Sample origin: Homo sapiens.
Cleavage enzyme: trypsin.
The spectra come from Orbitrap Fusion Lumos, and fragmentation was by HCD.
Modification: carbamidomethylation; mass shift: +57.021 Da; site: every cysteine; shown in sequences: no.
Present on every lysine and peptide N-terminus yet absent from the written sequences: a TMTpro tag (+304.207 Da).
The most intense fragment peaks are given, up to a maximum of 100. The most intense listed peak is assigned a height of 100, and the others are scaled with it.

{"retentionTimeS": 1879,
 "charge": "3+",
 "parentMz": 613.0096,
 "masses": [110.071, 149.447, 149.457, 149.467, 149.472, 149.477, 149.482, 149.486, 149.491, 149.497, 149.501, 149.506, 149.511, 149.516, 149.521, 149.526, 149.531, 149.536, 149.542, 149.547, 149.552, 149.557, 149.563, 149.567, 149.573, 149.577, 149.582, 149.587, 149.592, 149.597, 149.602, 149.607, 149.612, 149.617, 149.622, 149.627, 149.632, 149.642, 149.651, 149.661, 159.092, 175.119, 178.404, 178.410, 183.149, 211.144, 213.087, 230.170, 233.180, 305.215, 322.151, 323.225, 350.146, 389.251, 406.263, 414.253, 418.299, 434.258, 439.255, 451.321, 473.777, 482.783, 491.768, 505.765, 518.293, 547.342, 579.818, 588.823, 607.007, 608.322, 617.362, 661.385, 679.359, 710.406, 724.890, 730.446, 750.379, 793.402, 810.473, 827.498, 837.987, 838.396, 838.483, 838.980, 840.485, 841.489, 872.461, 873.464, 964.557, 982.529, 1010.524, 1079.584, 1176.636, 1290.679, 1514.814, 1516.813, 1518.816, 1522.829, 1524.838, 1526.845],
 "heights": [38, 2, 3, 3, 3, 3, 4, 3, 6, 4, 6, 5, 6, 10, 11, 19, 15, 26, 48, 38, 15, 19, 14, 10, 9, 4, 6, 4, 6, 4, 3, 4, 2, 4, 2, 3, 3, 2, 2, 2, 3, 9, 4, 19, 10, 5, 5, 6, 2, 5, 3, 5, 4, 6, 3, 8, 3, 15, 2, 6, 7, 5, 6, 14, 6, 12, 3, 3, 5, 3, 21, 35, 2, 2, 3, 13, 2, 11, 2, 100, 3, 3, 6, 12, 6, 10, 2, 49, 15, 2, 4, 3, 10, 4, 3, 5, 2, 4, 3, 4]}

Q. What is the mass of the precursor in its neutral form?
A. Result 1836.007 Da; calc: (m/z − 1.00728) × 3.

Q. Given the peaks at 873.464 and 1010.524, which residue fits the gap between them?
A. That is a gap of 137.060, so it matches histidine (H) (residue mass 137.059).

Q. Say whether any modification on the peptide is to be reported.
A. None.

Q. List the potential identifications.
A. EINPDHPIVETLR, probability 99%

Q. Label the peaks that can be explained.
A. 110.071 (imm H); 175.119 (y1); 183.149 (PI-CO internal); 211.144 (PI internal); 213.087 (PD internal); 305.215 (whole tag); 350.146 (PDH internal); 389.251 (y3); 406.263 (a1); 414.253 (y7 2+); 434.258 (b1); 439.255 (PIVE internal); 473.777 (y8-H2O 2+); 482.783 (y8 2+); 505.765 (b6 2+); 518.293 (y4); 547.342 (b2); 579.818 (y10-H2O 2+); 588.823 (y10 2+); 607.007 (precursor-H2O 3+); 617.362 (y5); 661.385 (b3); 724.890 (b10 2+); 730.446 (y6); 810.473 (y7-NH3); 827.498 (y7); 873.464 (b5); 964.557 (y8); 982.529 (a6); 1010.524 (b6); 1079.584 (y9); 1176.636 (y10); 1290.679 (y11)